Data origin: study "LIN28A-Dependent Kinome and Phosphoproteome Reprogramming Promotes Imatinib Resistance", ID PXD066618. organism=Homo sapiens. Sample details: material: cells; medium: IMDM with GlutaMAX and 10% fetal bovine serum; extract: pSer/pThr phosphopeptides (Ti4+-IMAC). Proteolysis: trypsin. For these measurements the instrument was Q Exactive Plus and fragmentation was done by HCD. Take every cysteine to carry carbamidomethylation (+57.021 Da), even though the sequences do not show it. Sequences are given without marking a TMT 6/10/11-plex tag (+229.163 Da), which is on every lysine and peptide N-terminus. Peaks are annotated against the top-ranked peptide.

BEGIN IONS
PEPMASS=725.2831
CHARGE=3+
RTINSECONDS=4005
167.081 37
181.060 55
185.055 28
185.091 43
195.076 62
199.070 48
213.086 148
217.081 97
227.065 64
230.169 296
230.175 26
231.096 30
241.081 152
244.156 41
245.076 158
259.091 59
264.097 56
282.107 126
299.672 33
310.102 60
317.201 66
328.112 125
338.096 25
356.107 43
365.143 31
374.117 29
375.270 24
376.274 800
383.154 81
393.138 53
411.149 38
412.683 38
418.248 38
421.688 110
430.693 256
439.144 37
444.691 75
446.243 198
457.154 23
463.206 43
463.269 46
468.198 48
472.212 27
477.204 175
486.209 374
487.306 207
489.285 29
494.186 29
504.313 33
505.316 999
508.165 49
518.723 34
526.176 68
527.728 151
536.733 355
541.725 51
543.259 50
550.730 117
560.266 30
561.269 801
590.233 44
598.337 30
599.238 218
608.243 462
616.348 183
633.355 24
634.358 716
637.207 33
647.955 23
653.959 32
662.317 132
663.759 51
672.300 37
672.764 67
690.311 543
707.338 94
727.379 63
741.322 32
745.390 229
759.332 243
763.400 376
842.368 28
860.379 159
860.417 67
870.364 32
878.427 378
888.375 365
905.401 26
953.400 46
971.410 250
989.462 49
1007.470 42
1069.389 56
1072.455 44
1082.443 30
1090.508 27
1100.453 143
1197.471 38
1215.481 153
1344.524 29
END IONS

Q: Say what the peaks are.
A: y1 +K = 376.274; y2 +E = 505.316; y3 +E = 634.358; y4 +E = 763.400; y5 +D = 878.427; y6 +E = 1007.470; b1 +S = 317.201; b2 +E = 446.243; b3 +D = 561.269; b4 +E = 690.311; y2-H2O = 487.306; y2-H2O(2+) = 244.156; y3-H2O = 616.348; y4-H2O = 745.390; y5-H2O = 860.417; y6-H2O = 989.462; y7-H3PO4 = 1090.508; b3-H2O = 543.259; b4-H2O = 672.300; b5-H3PO4 = 759.332; b6-H3PO4 = 888.375; b7-H3PO4 = 1069.389; a2 = 418.248; a4 = 662.317; int. ED-CO = 217.081; int. ED-H2O = 227.065; int. EE-CO = 231.096; int. EE-H2O = 241.081; int. ED = 245.076; int. EE = 259.091; int. EDE-H2O = 356.107; int. EDE = 374.117; intact tag = 230.169

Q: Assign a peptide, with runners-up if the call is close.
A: SEDES[Phospho]ET[Phospho]EDEEEK
Match confidence: firm
Lower-ranked matches: n/a